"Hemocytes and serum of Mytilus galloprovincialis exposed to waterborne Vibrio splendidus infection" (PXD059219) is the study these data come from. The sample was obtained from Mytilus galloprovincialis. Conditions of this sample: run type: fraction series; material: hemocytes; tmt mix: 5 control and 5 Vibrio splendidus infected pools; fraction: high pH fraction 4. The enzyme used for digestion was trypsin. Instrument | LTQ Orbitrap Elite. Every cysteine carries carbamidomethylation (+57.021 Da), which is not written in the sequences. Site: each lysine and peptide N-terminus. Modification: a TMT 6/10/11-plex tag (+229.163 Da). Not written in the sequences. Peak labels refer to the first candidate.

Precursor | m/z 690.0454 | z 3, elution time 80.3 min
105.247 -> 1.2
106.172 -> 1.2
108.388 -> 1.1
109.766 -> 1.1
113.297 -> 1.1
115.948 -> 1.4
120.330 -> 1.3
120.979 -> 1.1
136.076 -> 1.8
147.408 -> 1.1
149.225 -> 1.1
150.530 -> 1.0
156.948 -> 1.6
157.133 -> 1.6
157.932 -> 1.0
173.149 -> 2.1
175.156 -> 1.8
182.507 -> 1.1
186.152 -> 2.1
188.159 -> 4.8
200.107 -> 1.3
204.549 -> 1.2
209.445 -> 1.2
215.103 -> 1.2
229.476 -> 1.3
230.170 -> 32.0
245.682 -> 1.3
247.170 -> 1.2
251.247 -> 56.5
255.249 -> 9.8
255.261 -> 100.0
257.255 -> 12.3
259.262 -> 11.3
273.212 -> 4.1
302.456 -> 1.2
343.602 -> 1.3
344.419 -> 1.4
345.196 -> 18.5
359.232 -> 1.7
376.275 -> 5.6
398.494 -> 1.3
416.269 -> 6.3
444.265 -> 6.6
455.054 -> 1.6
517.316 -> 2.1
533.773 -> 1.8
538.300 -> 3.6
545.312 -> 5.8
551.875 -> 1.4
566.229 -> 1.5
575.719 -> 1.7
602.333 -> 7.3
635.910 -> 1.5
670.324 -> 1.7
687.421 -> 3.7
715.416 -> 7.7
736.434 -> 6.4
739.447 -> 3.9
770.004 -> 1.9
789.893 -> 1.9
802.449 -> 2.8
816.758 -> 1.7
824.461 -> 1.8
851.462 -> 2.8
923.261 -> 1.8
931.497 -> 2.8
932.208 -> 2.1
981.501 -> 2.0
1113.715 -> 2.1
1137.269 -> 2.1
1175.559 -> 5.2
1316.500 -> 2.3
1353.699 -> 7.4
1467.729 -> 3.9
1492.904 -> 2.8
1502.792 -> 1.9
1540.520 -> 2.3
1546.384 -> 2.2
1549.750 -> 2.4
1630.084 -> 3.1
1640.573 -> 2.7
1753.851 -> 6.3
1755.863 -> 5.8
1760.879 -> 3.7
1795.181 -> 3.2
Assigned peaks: y1+ +K at 376.275 | y7+ at 1353.699 | b1+ +D at 345.196 | b2+ +V at 444.265 | b3+ +T at 545.312 | b4+ +G at 602.333 | b5+ +I at 715.416 | b6+ +S at 802.449 | b7+ +E at 931.497 | b9+ +ED at 1175.559 | a2+ at 416.269 | a3+ at 517.316 | a5+ at 687.421 | intact tag at 230.170
Interpretation: DVTGISEEDCKK (high)
Mods: only the fixed ones | Share of listed intensity explained: 26% | Backbone bonds with an ion: 9 of 11 | Protein: Glucose-methanol-choline oxidoreductase N-terminal domain-containing protein (MGAL_10B090091, A0A8B6D4D5) | Protein's organism: Mytilus galloprovincialis | Observed mass: 2067.114 Da | Order not fixed by the main ion series: E8-D9, C10-K11